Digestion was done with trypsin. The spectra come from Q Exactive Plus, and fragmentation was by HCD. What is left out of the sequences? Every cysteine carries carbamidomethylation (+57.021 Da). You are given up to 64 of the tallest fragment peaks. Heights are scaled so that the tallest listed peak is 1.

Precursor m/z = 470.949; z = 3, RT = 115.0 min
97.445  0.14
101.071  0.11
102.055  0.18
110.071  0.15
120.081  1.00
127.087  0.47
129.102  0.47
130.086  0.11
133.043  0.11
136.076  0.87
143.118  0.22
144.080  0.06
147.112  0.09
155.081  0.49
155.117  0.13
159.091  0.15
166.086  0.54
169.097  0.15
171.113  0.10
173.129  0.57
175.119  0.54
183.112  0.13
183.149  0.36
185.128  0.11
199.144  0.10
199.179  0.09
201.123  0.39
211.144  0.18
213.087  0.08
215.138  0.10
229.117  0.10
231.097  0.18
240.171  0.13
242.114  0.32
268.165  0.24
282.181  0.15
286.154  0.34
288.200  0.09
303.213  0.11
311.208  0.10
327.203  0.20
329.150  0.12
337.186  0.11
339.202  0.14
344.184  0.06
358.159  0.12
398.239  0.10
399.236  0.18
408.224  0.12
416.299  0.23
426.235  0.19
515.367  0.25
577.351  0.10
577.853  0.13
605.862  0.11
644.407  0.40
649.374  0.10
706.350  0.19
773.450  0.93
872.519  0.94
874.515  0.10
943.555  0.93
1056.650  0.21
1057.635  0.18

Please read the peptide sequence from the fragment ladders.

Neutral mass 1409.825 Da (precursor m/z 470.949, 3+).

y ladder (C-terminus first), start = water + proton (19.018):
y1 175.119: +156.101 = R
y2 303.213: +128.094 = K
y3 416.299: +113.086 = L/I
y4 515.367: +99.068 = V
y5 644.407: +129.040 = E
y6 773.450: +129.043 = E
y7 872.519: +99.069 = V
y8 943.555: +71.036 = A
y9 1056.650: +113.095 = L/I
MH+ exceeds the last y ion by 354.18, corresponding to an unresolved gap

Putting the steps together: {354.18}LAVEEVLKR. This is not a full sequence. Any L could be I.

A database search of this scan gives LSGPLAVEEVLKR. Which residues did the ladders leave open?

- LSGP: calculated 354.190, observed 354.18
Whole peptide: calculated 1409.824 Da, measured 1409.825.

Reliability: 99%
Assigned peaks: y7 872.519, y8 943.555, y6 773.450, a2 173.129, y1 175.119, y5 644.407, b2 201.123, SGP internal 242.114, y4 515.367, GPL internal 268.165, y3 416.299, y9 1056.650, immonium E 102.055, PLA internal 282.181, GPLA internal 339.202, y10(2+) M+1 577.853, b2-18 183.112, VEE internal 358.159, y2 303.213, b4-18 337.186, y11(2+) 605.862, y10(2+) 577.351, y12(2+) 649.374